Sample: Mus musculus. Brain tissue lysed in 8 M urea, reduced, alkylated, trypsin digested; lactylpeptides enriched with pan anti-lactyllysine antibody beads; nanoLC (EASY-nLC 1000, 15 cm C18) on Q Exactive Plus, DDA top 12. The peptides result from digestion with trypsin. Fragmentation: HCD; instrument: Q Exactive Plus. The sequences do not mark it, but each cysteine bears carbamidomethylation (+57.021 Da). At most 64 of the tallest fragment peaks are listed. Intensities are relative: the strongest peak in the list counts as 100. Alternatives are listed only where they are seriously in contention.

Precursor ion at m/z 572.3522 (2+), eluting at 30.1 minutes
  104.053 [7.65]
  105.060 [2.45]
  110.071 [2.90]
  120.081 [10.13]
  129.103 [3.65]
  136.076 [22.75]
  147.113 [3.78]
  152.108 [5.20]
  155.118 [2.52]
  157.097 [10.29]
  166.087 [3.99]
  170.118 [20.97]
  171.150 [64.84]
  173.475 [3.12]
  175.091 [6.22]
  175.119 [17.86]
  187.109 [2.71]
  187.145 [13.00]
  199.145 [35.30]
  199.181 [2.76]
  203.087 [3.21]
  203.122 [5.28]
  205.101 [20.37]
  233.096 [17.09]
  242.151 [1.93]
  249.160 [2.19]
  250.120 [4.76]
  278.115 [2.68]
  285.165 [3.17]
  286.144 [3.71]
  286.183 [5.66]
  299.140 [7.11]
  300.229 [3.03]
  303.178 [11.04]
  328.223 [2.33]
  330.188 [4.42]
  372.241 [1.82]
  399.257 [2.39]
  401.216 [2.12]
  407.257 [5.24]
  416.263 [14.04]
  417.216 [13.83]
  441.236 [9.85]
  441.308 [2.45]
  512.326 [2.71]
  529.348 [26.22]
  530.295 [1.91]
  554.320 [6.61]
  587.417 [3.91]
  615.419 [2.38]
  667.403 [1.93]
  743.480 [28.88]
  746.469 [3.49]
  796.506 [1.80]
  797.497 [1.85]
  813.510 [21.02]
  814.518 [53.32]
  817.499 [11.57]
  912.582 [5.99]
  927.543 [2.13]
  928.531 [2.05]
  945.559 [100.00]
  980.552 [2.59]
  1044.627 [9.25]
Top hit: VVMAK[hydroxyisobutyryl]LLQR
Reliability: high
Calculated monoisotopic mass: 1142.6845 Da | Mass error: +4.6 ppm | Cleavages seen: 8 of 8 | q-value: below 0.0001 | Protein match: Cholesterol 24-hydroxylase (Cyp46a1, Q9WVK8) | Neutral mass: 1142.690 Da
Peak annotations: 104.053: imm(M); 171.150: a2; 175.091: internal MA-CO; 175.119: y1; 199.145: b2; 203.087: internal MA; 242.151: internal LQ; 300.229: internal K[hydroxyisobutyryl]L-CO; 303.178: y2; 328.223: internal K[hydroxyisobutyryl]L; 330.188: b3; 372.241: y5²⁺; 416.263: y3; 417.216: internal MAK[hydroxyisobutyryl]; 441.308: internal K[hydroxyisobutyryl]LL; 512.326: y4-NH3; 529.348: y4; 743.480: y5; 797.497: y6-NH3; 814.518: y6; 928.531: y7-NH3; 945.559: y7; 1044.627: y8